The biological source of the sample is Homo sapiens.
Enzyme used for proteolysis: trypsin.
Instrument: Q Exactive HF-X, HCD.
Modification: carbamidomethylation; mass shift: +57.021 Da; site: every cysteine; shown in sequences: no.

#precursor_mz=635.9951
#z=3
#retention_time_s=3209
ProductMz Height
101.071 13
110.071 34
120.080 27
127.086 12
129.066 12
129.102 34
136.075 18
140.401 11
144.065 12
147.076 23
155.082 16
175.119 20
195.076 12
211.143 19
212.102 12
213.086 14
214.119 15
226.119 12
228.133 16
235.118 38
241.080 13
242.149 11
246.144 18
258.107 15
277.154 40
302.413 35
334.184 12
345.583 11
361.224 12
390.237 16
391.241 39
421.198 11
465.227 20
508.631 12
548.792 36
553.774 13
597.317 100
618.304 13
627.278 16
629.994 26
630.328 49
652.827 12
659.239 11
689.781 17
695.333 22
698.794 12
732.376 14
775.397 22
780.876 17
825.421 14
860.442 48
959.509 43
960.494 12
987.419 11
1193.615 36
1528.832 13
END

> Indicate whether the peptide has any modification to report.
No.

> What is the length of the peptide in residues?
Residues: 16.

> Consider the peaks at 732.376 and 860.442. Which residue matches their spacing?
They sit 128.066 apart, and that matches glutamine (Q) (residue mass 128.059).

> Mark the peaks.
y1+ = 175.119; y3+ = 361.224; y6+ = 732.376; y7+ = 860.442; y8+ = 959.509; y9++ = 548.792; y10+ = 1193.615; y10++ = 597.317; y13++ = 775.397; b2+ = 258.107; y11-H2O++ = 652.827; b2-NH3+ = 241.080; b6-H2O+ = 695.333; b8-H2O++ = 465.227; a1+ = 101.071; precursor-H2O+++ = 629.994; precursor-NH3+++ = 630.328; VN internal = 214.119; NL internal = 228.133; PH internal = 235.118; PHV internal = 334.184; immonium H = 110.071

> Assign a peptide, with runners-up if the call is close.
QEVNLEPHVQEIEVSR [0.99]

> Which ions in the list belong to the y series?
y1, y3, y6, y7, y8, y9, y10 and y13.